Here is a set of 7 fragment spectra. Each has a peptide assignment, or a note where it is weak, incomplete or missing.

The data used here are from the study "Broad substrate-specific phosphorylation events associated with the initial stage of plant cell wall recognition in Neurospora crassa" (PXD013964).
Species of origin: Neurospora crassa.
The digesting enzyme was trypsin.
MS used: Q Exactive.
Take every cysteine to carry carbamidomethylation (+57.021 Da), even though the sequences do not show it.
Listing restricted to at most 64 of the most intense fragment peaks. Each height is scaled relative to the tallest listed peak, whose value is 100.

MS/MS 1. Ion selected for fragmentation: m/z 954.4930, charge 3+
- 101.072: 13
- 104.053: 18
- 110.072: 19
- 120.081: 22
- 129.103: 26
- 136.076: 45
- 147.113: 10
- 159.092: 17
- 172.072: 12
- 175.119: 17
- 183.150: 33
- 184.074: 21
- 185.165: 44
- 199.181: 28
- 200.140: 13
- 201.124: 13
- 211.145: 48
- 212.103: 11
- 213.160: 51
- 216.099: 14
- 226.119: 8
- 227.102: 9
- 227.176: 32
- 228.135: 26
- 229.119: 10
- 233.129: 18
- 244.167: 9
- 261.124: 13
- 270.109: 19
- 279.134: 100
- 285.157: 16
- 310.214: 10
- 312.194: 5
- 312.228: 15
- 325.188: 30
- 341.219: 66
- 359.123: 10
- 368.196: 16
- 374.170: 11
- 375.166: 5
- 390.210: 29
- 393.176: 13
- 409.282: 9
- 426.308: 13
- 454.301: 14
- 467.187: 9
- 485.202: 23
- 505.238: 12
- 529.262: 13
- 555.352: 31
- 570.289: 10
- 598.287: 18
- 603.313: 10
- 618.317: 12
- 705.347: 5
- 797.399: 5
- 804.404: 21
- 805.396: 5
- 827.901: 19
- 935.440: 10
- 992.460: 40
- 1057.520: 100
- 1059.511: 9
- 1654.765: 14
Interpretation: LLNLLDDTPIVPGDSQIPYTQGHQAR (strong, 90%)
Formula: C126H201N35O41
Matched intensity: 36%
What each peak is:
175.119  y1 +R
797.399  y7
1057.520  y9 +PY
529.262  y9^2
827.901  y15^2
227.176  b2 +LL
341.219  b3 +N
454.301  b4 +L
199.181  a2
426.308  a4
270.109  int. PGD
310.214  int. PIV
312.194  int. TPI
375.166  int. YTQ-18
393.176  int. YTQ
485.202  int. PGDSQ
598.287  int. PGDSQI
101.072  Imm-Q
110.072  Imm-H
136.076  Imm-Y

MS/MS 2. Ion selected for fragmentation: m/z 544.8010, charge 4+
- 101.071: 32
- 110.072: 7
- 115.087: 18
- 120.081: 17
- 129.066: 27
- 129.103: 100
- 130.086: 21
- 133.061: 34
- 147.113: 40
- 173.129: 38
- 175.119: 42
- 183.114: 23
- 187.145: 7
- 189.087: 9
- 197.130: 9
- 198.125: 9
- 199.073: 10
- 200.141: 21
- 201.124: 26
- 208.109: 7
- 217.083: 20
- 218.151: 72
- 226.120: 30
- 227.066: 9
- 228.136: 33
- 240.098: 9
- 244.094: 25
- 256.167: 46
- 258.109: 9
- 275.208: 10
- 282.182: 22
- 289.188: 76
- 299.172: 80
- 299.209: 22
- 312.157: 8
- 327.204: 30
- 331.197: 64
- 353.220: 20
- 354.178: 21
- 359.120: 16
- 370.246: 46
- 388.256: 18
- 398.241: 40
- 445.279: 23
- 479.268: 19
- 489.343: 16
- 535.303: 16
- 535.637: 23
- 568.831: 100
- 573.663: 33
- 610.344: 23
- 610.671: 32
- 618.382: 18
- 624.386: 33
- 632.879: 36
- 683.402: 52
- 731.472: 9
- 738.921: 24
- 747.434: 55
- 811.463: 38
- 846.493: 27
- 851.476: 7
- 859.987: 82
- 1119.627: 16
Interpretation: LSEQPQQTKPTASRPAPAIR (strong, 90%)
Formula: C93H158N30O30
Matched intensity: 41%
What each peak is:
175.119  y1 +R
624.386  y6
568.831  y11^2
632.879  y12^2 +K
683.402  y13^2 +T
747.434  y14^2 +Q
811.463  y15^2 +Q
859.987  y16^2 +P
573.663  y16^3
201.124  b2 +LS
1119.627  y11-17
738.921  y14-17^2
851.476  y16-17^2
183.114  b2-18
312.157  b3-18
173.129  a2
282.182  int. PAI
327.204  int. TKP
353.220  int. APAI
354.178  int. QPQ
398.241  int. KPTA
101.071  Imm-Q

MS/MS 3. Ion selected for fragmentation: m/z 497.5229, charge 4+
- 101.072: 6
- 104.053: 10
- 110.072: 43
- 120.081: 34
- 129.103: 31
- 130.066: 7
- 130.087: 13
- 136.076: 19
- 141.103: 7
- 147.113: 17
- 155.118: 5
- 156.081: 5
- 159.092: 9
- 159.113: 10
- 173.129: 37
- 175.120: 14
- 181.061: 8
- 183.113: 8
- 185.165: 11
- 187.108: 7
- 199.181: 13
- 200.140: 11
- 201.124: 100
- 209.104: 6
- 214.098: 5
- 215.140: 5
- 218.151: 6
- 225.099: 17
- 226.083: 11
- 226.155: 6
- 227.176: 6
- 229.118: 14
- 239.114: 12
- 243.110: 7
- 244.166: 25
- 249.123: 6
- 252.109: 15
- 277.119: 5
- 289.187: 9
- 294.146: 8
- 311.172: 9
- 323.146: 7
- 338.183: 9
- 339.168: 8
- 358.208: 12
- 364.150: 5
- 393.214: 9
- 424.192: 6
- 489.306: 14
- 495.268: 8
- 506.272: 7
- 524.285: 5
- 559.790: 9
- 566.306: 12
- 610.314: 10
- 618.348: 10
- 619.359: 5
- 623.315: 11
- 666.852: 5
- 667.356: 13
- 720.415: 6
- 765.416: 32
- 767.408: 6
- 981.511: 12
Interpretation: QNLVSIITHSNITAHNPK (very strong, 99%)
Formula: C86H143N27O27
Matched intensity: 36%
What each peak is:
147.113  y1 +K
244.166  y2 +P
358.208  y3 +N
495.268  y4 +H
566.306  y5 +A
667.356  y6 +T
981.511  y9 +SNI
559.790  y10^2 +H
610.314  y11^2 +T
666.852  y12^2 +I
243.110  b2 +QN
129.103  y1-18
130.087  y1-17
226.155  y2-18
225.099  b2-18
226.083  b2-17
338.183  b3-18
339.168  b3-17
524.285  b5-18
101.072  a1
323.146  int. AHN
424.192  int. TAHN
110.072  Imm-H

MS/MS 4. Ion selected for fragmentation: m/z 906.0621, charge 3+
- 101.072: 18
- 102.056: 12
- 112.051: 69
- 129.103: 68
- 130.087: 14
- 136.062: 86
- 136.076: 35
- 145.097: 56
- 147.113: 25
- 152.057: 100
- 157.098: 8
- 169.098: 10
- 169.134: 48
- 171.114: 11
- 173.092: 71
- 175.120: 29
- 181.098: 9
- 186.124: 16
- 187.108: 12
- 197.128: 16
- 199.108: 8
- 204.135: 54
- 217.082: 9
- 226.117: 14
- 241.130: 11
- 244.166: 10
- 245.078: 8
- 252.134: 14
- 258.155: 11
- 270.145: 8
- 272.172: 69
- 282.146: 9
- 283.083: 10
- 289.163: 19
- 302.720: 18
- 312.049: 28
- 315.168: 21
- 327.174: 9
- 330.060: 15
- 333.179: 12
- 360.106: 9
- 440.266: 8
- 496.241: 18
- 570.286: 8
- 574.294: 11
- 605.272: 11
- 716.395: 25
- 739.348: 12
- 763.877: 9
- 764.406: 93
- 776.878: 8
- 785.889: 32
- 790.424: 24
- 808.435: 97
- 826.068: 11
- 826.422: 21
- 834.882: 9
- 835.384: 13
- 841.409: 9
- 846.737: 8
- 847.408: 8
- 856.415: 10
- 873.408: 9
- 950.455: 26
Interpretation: TRS(ph)LYEAS(ph)PGGERTTPNGSVYEGK (weak, 40%); TRSLYEAS(ph)PGGERTT(ph)PNGSVYEGK (very weak, 10%); TRSLY(ph)EAS(ph)PGGERTTPNGSVYEGK (very weak, 10%); TRS(ph)LYEASPGGERTT(ph)PNGSVYEGK (very weak, 10%)
Too few site-determining ions to place the modification firmly.
What each peak is (top candidate):
147.113  y1 +K
204.135  y2 +G
333.179  y3 +E
496.241  y4 +Y
739.348  y7 +GSV
950.455  y9 +PN
258.155  b2 +TR
129.103  y1-18
130.087  y1-17
186.124  y2-18
187.108  y2-17
315.168  y3-18
835.384  y8-18
241.130  b2-17
327.174  b3-98
440.266  b4-98
834.882  b15-98^2
873.408  p-98^3
102.056  Imm-E
136.076  Imm-Y

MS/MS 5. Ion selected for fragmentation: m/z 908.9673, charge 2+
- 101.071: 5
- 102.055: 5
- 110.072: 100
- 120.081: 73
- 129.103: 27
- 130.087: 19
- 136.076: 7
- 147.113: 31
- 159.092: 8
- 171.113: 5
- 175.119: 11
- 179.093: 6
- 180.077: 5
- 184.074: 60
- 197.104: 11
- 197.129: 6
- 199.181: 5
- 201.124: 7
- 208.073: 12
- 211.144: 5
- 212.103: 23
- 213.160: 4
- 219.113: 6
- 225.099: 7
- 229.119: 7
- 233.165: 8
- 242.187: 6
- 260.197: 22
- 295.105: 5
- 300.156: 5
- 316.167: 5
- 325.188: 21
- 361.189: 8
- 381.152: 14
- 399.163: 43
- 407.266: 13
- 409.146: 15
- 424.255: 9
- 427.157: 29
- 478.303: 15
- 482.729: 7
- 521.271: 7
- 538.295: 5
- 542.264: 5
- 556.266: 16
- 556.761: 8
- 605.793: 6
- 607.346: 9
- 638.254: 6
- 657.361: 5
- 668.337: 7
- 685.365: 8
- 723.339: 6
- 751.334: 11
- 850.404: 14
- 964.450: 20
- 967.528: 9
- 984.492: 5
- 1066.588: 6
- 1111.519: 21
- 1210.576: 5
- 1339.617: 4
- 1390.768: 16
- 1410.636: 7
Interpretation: DSSHPNIVNFVEAFLK (very strong, 99%)
Formula: C83H125N21O25
Matched intensity: 76%
What each peak is:
147.113  y1 +K
260.197  y2 +L
407.266  y3 +F
478.303  y4 +A
607.346  y5 +E
967.528  y8 +NFV
1066.588  y9 +V
1390.768  y12 +PNI
427.157  b4
638.254  b6 +PN
751.334  b7 +I
850.404  b8 +V
964.450  b9 +N
482.729  b9^2
1111.519  b10 +F
556.266  b10^2
1210.576  b11 +V
605.793  b11^2
1339.617  b12 +E
129.103  y1-18
130.087  y1-17
242.187  y2-18
409.146  b4-18
399.163  a4
723.339  a7
197.104  int. SH-28
201.124  int. VE-28
212.103  int. PN
213.160  int. IV
219.113  int. AF
225.099  int. SH
229.119  int. VE
300.156  int. VEA
325.188  int. PNI
361.189  int. VNF
424.255  int. PNIV
538.295  int. PNIVN
685.365  int. PNIVNF
102.055  Imm-E
110.072  Imm-H
120.081  Imm-F

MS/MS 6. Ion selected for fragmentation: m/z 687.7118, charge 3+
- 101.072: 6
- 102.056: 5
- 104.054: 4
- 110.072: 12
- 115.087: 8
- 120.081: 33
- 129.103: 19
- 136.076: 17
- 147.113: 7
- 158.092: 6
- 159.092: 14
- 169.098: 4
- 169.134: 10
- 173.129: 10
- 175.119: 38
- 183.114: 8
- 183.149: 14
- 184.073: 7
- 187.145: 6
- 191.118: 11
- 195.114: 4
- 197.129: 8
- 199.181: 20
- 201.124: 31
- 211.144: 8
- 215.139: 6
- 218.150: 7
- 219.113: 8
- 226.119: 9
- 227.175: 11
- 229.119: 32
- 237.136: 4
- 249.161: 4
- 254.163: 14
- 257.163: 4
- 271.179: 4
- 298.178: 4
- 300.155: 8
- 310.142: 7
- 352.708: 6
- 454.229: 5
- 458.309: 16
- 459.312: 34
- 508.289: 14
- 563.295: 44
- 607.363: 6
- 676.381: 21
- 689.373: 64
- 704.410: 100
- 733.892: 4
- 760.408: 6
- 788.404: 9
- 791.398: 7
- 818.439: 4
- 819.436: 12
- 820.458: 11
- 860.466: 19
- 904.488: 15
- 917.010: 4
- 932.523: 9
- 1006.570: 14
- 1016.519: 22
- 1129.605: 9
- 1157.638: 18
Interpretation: IDIPRPPDPQLDPVGYLR (very strong, 99%)
Formula: C94H149N25O27
Matched intensity: 45%
What each peak is:
175.119  y1 +R
508.289  y4 +GYL
607.363  y5 +V
704.410  y6 +P
352.708  y6^2
819.436  y7 +D
932.523  y8 +L
1157.638  y10 +PQ
733.892  y13^2 +PPD
860.466  y15^2 +PR
917.010  y16^2 +I
229.119  b2 +ID
298.178  b5^2 +IPR
904.488  b8 +PPD
1129.605  b10 +PQ
158.092  y1-17
271.179  y2-17
201.124  a2
310.142  int. PPD
454.229  int. DPQL
563.295  int. PRPPD
101.072  Imm-Q
136.076  Imm-Y

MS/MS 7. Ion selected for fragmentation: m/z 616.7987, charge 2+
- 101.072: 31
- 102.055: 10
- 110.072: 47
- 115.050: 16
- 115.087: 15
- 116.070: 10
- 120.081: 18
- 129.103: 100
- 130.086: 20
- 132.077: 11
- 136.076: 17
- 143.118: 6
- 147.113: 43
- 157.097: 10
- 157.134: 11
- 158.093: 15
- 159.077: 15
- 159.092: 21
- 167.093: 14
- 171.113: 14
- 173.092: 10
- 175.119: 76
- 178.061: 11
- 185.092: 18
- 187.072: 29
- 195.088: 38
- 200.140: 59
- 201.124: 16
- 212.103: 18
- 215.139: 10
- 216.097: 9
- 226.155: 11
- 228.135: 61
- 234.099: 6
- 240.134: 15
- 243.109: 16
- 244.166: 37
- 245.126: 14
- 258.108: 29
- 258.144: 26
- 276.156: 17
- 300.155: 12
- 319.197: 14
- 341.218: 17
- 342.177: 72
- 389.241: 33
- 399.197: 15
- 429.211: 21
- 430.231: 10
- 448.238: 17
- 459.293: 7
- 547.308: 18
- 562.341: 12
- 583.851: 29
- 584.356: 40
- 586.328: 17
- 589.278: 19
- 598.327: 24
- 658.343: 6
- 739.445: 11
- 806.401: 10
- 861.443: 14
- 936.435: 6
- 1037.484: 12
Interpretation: GGQEWQVEATK (strong, 90%)
Formula: C53H81N15O19
Matched intensity: 24%
What each peak is:
147.113  y1 +K
319.197  y3 +AT
448.238  y4 +E
547.308  y5 +V
861.443  y7 +WQ
115.050  b2 +GG
243.109  b3 +Q
129.103  y1-18
130.086  y1-17
430.231  y4-18
658.343  y6-17
101.072  Imm-Q
102.055  Imm-E
159.092  Imm-W